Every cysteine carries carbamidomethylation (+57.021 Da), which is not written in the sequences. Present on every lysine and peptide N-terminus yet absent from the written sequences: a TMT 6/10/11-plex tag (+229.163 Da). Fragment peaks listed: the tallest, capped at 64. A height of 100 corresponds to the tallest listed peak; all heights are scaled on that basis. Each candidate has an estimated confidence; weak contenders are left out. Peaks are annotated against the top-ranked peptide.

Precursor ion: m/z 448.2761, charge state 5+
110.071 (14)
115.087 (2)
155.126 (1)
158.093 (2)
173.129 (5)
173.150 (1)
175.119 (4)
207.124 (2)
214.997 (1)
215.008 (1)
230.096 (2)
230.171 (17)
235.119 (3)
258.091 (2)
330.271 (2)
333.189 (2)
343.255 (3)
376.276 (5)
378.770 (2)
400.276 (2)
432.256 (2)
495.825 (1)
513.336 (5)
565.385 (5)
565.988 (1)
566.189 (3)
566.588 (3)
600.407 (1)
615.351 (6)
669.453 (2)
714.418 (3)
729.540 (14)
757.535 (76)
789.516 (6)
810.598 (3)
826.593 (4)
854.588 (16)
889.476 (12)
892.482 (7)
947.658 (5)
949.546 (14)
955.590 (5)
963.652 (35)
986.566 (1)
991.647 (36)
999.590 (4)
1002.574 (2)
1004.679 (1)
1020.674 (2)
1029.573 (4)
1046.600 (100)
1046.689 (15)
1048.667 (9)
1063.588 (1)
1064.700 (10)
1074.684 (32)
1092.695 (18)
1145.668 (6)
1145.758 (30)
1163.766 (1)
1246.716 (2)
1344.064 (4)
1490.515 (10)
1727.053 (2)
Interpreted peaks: 175.12 = y1 +R | 333.19 = y3 +TG | 432.26 = y4 +V | 789.52 = y5 +K | 949.55 = y6 +C | 1046.60 = y7 +P | 1145.67 = y8 +V | 1246.72 = y9 +T | 343.26 = b1 +I | 400.28 = b2 +G | 757.54 = b3 +K | 854.59 = b4 +P | 991.65 = b5 +H | 1092.70 = b6 +T | 158.09 = y1-NH3 | 1029.57 = y7-NH3 | 615.35 = y9-NH3++ | 1074.68 = b6-H2O | 729.54 = a3 | 826.59 = a4 | 963.65 = a5 | 1064.70 = a6 | 207.12 = int. PH-CO | 230.10 = int. PC-CO | 235.12 = int. PH | 258.09 = int. PC | 714.42 = int. VPCK | 110.07 = imm. H | 230.17 = whole tag
ID: IGKPHTVPCKVTGR, high, 99%
Chemical formula: C91[13C]12H176N25[15N]3O24S | Matched intensity: 74% | Backbone bonds with an ion: 12 of 13 | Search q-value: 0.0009 | Species: Homo sapiens | Observed mass: 2236.344 Da | Order not fixed by the main ion series: T12-G13

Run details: In terms of species, the sample is from Homo sapiens. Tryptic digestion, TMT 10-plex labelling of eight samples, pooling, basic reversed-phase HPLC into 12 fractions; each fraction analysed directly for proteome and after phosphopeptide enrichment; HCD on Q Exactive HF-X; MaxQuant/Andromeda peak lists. Sample details: strain: iPSC line with NKX2-1 GFP and SFTPC tdTomato reporters; material: iPSC-derived alveolar epithelial type 2 cells; genotype: doxycycline-inducible KRAS G12D in AAVS1; extract: whole proteome; tmt mix: doxycycline vs vehicle. Proteolysis: trypsin. These spectra were measured on Q Exactive HF-X. Processing: isotope clusters collapsed and converted to charge 1; other peaks left as measured.